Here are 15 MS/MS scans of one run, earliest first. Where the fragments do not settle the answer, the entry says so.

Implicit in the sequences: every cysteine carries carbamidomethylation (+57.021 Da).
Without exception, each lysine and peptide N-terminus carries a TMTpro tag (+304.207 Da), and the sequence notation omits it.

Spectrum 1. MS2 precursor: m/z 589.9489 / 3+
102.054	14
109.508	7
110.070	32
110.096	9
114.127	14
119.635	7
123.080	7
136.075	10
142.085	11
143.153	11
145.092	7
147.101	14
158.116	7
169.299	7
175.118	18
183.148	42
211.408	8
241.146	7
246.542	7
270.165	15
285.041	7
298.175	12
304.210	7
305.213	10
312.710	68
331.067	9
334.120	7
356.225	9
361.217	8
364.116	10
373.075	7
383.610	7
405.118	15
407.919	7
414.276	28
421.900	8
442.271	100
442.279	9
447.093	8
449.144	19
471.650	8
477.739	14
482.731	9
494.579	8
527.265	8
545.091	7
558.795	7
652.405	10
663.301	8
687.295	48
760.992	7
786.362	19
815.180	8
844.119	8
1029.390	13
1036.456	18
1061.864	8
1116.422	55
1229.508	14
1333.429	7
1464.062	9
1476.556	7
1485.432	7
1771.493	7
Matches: {"HPISY[Phospho]VCSGAHR": "high"}
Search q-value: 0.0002
Identified fragments:
110.070,Imm-H
136.075,Imm-Y
175.118,y1
270.165,b2^2+
298.175,int. PIS
305.213,cleaved tag
331.067,int. SY[Phospho]
361.217,b4-H2O^2+
414.276,a1
442.271,b1
482.731,b5-H2O^2+
527.265,y5
652.405,b3
687.295,y6
786.362,y7
1029.390,y8
1116.422,y9
1229.508,y10

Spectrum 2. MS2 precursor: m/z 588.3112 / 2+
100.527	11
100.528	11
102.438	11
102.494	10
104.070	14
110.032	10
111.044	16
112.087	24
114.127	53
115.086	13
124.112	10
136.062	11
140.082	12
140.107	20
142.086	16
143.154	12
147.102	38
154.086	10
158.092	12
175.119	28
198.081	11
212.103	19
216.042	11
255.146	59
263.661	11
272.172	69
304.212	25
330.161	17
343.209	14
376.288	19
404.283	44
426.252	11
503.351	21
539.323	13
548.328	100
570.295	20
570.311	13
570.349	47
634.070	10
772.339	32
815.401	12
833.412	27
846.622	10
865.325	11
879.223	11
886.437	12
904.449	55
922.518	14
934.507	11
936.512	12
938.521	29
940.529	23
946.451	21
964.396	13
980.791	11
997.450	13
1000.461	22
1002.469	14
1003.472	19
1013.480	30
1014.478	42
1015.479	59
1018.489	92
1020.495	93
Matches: {"VVY[Phospho]SAPR": "high"}
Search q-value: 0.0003
Identified fragments:
112.087,Imm-R-NH3
158.092,y1-NH3
175.119,y1
216.042,Imm-Y(ph)
255.146,y2-NH3
272.172,y2
343.209,y3
376.288,a1
404.283,b1
503.351,b2
539.323,p-H3PO4^2+
772.339,y6
815.401,b4-H2O
833.412,b4
886.437,b5-H2O
904.449,b5

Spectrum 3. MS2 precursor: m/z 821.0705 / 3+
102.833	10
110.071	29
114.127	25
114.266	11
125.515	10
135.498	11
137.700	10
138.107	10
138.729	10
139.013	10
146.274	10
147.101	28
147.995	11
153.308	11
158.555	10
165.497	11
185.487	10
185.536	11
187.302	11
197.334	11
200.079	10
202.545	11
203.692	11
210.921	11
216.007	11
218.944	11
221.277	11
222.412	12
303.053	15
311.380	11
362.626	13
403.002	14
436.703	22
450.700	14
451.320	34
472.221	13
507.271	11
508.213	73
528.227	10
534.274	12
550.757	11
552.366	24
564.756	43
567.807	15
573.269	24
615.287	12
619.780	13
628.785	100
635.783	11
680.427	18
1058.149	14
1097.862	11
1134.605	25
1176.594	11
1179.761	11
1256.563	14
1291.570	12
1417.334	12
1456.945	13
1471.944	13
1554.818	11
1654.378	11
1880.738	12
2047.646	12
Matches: {"SQY[Phospho]HDLQAPDNQQTK": "high"}
Identified fragments:
110.071,Imm-H
450.700,b4^2+
451.320,y1
508.213,b5^2+
552.366,y2
564.756,b6^2+
567.807,y7^2+
619.780,b7-H2O^2+
628.785,b7^2+
680.427,y3
1134.605,y7
1256.563,b7

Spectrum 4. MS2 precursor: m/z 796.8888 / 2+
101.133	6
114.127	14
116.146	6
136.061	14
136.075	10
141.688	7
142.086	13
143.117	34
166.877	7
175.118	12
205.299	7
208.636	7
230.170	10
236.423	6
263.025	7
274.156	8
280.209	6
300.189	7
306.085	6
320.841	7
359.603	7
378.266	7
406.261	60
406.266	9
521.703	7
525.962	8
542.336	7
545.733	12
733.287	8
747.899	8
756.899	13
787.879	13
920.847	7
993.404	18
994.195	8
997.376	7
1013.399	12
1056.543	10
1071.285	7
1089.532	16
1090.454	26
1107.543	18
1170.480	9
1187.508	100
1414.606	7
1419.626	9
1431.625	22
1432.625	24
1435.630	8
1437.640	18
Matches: {"TPPPYSVY[Phospho]ER": "fairly high"}
Identified fragments:
136.075,Imm-Y
175.118,y1
378.266,a1
406.261,b1
545.733,y8^2+
733.287,y5
747.899,p-H3PO4^2+
787.879,p-H2O^2+
993.404,y7
1090.454,y8
1170.480,y9-NH3
1187.508,y9

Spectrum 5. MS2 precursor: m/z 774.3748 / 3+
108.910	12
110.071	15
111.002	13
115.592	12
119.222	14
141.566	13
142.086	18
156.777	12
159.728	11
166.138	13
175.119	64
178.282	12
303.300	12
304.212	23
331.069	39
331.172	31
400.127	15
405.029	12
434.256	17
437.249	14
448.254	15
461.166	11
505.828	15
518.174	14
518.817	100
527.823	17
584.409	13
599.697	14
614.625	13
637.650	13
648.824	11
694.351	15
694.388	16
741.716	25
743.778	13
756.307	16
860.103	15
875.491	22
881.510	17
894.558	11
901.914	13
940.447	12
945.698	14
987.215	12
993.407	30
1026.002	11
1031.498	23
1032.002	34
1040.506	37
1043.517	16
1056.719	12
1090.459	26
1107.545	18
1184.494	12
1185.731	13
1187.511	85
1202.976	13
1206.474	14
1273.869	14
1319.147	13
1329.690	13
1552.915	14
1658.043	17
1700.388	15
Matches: {"ESKT[Phospho]PPPY[Phospho]SVYER": "low", "ESKT[Phospho]PPPYSVY[Phospho]ER": "very low"}
The site of the modification is ambiguous.
Identified fragments (top candidate):
175.119,y1
434.256,b1
518.817,b4-H3PO4^2+
741.716,p-H3PO4^3+
993.407,y7
1090.459,y8
1187.511,y9

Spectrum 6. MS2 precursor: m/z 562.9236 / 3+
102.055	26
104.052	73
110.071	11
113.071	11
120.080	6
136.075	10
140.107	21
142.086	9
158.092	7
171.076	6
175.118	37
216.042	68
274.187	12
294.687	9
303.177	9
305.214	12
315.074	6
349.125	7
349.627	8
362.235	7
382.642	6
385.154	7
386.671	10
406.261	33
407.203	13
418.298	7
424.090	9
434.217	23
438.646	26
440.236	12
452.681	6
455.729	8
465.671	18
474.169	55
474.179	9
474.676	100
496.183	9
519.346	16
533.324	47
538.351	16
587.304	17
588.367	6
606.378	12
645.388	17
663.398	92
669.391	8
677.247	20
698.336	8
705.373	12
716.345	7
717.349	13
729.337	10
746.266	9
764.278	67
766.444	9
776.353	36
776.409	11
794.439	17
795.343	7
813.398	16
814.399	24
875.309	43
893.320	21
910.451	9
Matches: {"TLSGMESY[Phospho]CVR": "high"}
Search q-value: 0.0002
Identified fragments:
102.055,Imm-E
104.052,Imm-M
136.075,Imm-Y
158.092,y1-NH3
175.118,y1
216.042,Imm-Y(ph)
274.187,y2
305.214,cleaved tag
382.642,y5^2+
406.261,b1
434.217,y3
438.646,y6-NH3^2+
519.346,b2
588.367,b3-H2O
606.378,b3
645.388,b4-H2O
663.398,b4
677.247,y4
746.266,y5-H2O
764.278,y5
766.444,a5
794.439,b5
875.309,y6-H2O
893.320,y6

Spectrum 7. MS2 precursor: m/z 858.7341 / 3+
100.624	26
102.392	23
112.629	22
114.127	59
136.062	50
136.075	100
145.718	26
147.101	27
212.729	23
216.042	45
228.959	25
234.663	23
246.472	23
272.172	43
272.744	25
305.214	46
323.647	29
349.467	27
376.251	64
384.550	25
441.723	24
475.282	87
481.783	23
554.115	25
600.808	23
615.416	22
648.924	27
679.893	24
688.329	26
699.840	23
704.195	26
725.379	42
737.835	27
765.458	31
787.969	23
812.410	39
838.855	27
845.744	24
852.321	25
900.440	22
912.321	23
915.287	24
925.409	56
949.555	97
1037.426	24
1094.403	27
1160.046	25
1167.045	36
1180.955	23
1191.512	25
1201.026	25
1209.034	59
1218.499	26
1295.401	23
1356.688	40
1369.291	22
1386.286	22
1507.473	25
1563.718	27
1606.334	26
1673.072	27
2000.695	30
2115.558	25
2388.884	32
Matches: {"AYADSY[Phospho]YYEDGGMKPR": "medium", "AYADSYY[Phospho]YEDGGMKPR": "very low"}
The site of the modification is ambiguous.
Identified fragments (top candidate):
136.075,Imm-Y
216.042,Imm-Y(ph)
272.172,y2
305.214,cleaved tag
376.251,b1
475.282,y6^2+
725.379,b4
812.410,b5
925.409,y12^2+
949.555,y6
1037.426,b6-H2O
1218.499,b7
1356.688,y9

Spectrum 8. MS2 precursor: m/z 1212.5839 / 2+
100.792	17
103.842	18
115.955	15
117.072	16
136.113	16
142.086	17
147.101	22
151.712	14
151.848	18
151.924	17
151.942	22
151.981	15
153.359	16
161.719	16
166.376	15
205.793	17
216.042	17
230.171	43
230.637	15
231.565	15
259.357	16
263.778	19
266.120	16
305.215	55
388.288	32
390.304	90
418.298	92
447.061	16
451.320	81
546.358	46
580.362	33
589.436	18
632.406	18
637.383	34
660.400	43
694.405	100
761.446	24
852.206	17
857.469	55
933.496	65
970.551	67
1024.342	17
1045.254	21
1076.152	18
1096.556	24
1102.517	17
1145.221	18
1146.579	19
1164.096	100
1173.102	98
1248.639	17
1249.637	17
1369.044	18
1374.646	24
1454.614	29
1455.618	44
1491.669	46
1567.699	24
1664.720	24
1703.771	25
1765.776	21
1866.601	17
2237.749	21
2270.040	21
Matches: {"IQNTGDYY[Phospho]DLYGGEK": "medium", "IQNTGDY[Phospho]YDLYGGEK": "very low"}
The site of the modification is ambiguous.
Identified fragments (top candidate):
216.042,Imm-Y(ph)
305.215,cleaved tag
390.304,a1
418.298,b1
451.320,y1
546.358,b2
580.362,y2
632.406,a3
637.383,y3
660.400,b3
694.405,y4
761.446,b4
857.469,y5
933.496,b6
970.551,y6
1096.556,b7
1454.614,b9
1455.618,b9 M+1
1491.669,y9
1567.699,b10

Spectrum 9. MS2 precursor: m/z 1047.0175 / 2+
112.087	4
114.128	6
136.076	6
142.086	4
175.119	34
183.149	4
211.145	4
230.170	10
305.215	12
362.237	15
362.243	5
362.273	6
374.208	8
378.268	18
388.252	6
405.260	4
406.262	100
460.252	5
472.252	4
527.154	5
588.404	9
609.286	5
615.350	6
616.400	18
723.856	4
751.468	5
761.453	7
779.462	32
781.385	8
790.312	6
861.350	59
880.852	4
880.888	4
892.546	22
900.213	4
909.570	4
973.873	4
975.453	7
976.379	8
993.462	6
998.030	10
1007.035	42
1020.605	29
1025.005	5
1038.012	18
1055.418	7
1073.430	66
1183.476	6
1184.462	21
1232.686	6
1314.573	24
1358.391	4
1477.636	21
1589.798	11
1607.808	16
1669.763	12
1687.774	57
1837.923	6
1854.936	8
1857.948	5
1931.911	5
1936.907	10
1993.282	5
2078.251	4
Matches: {"TPLYLQPDAY[Phospho]GSLDR": "high"}
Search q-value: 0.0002
Identified fragments:
112.087,Imm-R-NH3
136.076,Imm-Y
175.119,y1
183.149,int. PL-CO
211.145,int. PL
305.215,cleaved tag
374.208,int. PLY
378.268,a1
406.262,b1
472.252,y4-H2O
527.154,int. PDAY[Phospho]
588.404,a3
615.350,int. PLYLQ
616.400,b3
751.468,a4
761.453,b4-H2O
779.462,b4
790.312,y6
861.350,y7
892.546,b5
976.379,y8
998.030,p-H3PO4^2+
1020.605,b6
1038.012,p-H2O^2+
1055.418,y9-H2O
1073.430,y9
1183.476,y10-H2O
1184.462,y10-NH3
1232.686,b8
1314.573,y11
1477.636,y12
1669.763,y14-H2O
1687.774,y14

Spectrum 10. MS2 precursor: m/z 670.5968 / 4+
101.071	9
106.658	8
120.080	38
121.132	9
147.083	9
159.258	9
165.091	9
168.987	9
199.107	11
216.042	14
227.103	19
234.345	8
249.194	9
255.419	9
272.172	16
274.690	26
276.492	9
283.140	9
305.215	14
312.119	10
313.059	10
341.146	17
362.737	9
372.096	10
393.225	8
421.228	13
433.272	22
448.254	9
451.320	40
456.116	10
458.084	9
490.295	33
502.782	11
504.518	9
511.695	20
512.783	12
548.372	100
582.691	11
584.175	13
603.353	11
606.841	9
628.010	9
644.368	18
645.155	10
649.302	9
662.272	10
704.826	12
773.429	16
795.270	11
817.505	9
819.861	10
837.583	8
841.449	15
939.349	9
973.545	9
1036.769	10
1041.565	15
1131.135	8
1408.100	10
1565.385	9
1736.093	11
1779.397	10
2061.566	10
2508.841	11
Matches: {"QGPGQS[Phospho]LSFPENYQTLPK": "medium", "QGPGQSLSFPENY[Phospho]QTLPK": "very low"}
The site of the modification is ambiguous.
Identified fragments (top candidate):
101.071,Imm-Q
120.080,Imm-F
274.690,y2^2+
283.140,int. PGQ
305.215,cleaved tag
341.146,int. PEN
433.272,b1
451.320,y1
490.295,b2
548.372,y2
644.368,b4
841.449,b6-H3PO4
1041.565,b8-H3PO4

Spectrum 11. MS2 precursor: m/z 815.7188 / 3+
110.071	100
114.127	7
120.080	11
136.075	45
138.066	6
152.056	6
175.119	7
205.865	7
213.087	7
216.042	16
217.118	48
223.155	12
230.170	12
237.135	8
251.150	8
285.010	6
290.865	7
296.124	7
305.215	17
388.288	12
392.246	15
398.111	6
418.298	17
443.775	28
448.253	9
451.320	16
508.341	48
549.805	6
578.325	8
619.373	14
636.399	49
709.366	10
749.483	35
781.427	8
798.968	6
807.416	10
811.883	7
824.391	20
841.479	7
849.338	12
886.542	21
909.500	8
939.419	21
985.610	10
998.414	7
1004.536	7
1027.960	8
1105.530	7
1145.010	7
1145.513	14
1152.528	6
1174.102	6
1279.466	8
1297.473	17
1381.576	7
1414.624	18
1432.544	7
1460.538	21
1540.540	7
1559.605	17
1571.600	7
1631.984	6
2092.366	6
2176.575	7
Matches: {"SWMDDY[Phospho]DYVHLQGK": "high"}
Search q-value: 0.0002
Identified fragments:
110.071,Imm-H
136.075,Imm-Y
216.042,Imm-Y(ph)
223.155,int. HL-CO
237.135,int. VH
251.150,int. HL
305.215,cleaved tag
392.246,b1
443.775,y5^2+
451.320,y1
508.341,y2
578.325,b2
619.373,y3-NH3
636.399,y3
709.366,b3
749.483,y4
824.391,b4
886.542,y5
939.419,b5
985.610,y6
1279.466,b7-H2O
1297.473,b7
1432.544,a8
1460.538,b8
1559.605,b9

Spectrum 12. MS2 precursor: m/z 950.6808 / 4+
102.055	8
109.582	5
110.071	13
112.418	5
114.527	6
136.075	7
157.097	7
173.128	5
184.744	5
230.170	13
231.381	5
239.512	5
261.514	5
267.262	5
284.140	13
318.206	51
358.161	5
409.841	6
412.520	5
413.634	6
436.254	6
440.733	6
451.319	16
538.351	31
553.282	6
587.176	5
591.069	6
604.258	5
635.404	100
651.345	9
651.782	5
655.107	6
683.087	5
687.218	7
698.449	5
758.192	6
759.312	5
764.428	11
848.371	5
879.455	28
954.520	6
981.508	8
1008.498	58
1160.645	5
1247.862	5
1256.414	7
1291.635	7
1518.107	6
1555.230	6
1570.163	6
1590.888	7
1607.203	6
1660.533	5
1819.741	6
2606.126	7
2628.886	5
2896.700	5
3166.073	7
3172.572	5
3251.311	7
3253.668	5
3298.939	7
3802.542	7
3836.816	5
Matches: {"MQSLDEPWTEEEGDGSDHPYY[Phospho]NSIPSK": "low", "MQSLDEPWTEEEGDGSDHPY[Phospho]YNSIPSK": "low"}
The site of the modification is ambiguous.
Identified fragments (top candidate):
102.055,Imm-E
110.071,Imm-H
136.075,Imm-Y
284.140,int. PW
318.206,y3^2+
358.161,int. LDE
436.254,b1
451.319,y1
538.351,y2
635.404,y3
651.345,b3
764.428,b4
879.455,b5
1008.498,b6
1291.635,b8
1518.107,b23-NH3^2+

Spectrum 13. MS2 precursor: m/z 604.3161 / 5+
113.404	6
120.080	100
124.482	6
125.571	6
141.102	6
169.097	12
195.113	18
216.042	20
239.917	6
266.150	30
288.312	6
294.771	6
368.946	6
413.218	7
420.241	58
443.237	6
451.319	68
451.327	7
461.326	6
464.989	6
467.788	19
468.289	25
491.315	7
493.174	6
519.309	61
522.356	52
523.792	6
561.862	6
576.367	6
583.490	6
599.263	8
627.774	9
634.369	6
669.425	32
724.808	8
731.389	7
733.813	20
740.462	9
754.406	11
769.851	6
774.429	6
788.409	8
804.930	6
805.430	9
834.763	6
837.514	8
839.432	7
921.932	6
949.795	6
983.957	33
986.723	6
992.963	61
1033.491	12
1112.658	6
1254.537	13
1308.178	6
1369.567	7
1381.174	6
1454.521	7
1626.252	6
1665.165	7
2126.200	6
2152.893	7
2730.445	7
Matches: {"DVPDGPLLREETY[Phospho]DVPPAFAK": "medium", "DVPDGPLLREET[Phospho]YDVPPAFAK": "very low"}
The site of the modification is ambiguous.
Identified fragments (top candidate):
120.080,Imm-F
141.102,int. PA-CO
169.097,int. PA
195.113,int. PP
216.042,Imm-Y(ph)
266.150,int. PPA
413.218,int. PPAF
420.241,b1
451.319,y1
467.788,y6^2+
491.315,a2
519.309,b2
522.356,y2
634.369,b9^2+
669.425,y3
731.389,b4
740.462,y4
754.406,b11-H2O^2+
788.409,b5
804.930,b12-H2O^2+
805.430,b12-NH3^2+
837.514,y5
983.957,b14-H2O^2+
992.963,b14^2+
1033.491,b15-H2O^2+

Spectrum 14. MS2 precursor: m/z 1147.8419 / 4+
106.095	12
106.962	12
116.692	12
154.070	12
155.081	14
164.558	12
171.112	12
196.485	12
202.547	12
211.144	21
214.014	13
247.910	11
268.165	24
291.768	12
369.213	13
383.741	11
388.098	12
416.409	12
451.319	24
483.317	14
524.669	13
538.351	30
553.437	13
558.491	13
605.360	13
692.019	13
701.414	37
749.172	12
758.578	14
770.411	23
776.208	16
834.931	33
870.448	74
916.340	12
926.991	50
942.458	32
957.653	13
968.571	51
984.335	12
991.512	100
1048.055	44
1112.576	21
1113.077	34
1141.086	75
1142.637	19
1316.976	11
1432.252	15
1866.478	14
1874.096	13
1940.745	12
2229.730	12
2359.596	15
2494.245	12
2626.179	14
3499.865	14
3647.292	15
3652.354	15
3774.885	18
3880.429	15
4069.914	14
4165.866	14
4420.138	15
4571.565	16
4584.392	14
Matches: {"KLDDQSEDEALELEGPLITPGSGSIY[Phospho]SSPGLYSK": "fairly high"}
Identified fragments:
155.081,int. GP
171.112,int. GL
211.144,int. PL
268.165,int. GPL
369.213,int. ITPG
451.319,y1
483.317,b3^2+
538.351,y2
701.414,y3
770.411,b8^2+
834.931,b9^2+
870.448,b10^2+
926.991,b11^2+
942.458,y15^2+
968.571,y6
991.512,b12^2+
1048.055,b13^2+
1112.576,b14^2+
1113.077,b14^2+ M+1
1141.086,b15^2+
1142.637,y8
2494.245,y21

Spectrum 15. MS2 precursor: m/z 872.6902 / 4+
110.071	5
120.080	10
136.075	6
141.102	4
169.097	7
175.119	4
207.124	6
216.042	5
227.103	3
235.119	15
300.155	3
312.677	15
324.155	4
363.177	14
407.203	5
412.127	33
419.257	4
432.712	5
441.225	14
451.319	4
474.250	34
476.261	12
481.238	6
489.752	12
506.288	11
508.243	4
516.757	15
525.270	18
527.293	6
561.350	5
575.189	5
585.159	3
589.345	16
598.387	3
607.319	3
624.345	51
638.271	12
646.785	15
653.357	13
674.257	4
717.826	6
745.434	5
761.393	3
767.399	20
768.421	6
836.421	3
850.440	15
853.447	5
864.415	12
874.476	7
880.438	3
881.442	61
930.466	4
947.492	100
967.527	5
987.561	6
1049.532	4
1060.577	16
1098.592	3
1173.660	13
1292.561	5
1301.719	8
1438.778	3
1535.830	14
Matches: {"NSFNNPAY[Phospho]YVLEGVPHQLLPPEPPSPAR": "high"}
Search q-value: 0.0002
Identified fragments:
110.071,Imm-H
120.080,Imm-F
136.075,Imm-Y
141.102,int. PA-CO
169.097,int. PA
175.119,y1
207.124,int. PH-CO
216.042,Imm-Y(ph)
227.103,int. PE
235.119,int. PH
300.155,int. LEG
312.677,y6^2+
324.155,int. PPE
363.177,int. PHQ
412.127,int. PAY[Phospho]
419.257,b1
474.250,y9^2+
476.261,int. PHQL
506.288,b2
508.243,int. PEPPS
527.293,y5
575.189,int. PAY[Phospho]Y
589.345,int. PHQLL
607.319,y6-NH3
624.345,y6
653.357,b3
674.257,int. PAY[Phospho]YV
767.399,b4
768.421,y14^2+
850.440,y8
853.447,a5
864.415,b5-NH3
881.442,b5
930.466,y9-NH3
947.492,y9
967.527,y18^2+
1049.532,b7
1060.577,y10
1098.592,y20^2+
1173.660,y11
1292.561,b8
1301.719,y12
1438.778,y13
1535.830,y14

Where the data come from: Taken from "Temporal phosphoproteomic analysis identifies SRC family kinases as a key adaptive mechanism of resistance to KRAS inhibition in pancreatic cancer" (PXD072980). Sample: Homo sapiens. Experimental condition: strain: SU.86.86; material: pancreatic cancer cells. For digestion, trypsin was used. MS instrument: Orbitrap Exploris 480 | fragmentation: HCD.